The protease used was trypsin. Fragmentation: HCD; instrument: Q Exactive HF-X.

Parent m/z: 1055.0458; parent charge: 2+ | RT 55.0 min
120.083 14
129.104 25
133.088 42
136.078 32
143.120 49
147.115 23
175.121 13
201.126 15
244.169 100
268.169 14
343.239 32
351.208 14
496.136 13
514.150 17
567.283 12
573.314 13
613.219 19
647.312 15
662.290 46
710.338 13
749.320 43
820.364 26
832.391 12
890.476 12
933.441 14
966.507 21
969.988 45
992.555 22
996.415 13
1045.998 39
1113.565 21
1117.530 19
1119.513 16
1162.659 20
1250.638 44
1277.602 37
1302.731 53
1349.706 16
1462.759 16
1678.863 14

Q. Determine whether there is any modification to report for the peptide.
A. Yes. The peptide carries the following: carbamidomethylation on the N-terminus.

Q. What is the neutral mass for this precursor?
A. 2108.077 Da = 2 × (m/z − 1.00728).

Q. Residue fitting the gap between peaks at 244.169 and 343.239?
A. Between the peaks lies a gap of 99.070, matching valine (V), for which the residue mass is 99.068.

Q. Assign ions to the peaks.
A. y1 +K (147.115); y2 +P (244.169); y3 +V (343.239); y9 (992.555); y11 +GI (1162.659); y16 (1678.863); y18^2 +PY (969.988); b2 +(cam)-LP (268.169); b5 +YSE (647.312); b7 +GQ (832.391); b10 +DGI (1117.530); y1-18 (129.104); a1 (143.120); int. IS (201.126); int. PYSEGQ (662.290); imm(F) (120.083); imm(Y) (136.078)

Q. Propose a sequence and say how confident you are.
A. (cam)-LPYSEGQDGISNTFSIVPK
Reliability: very likely, 85%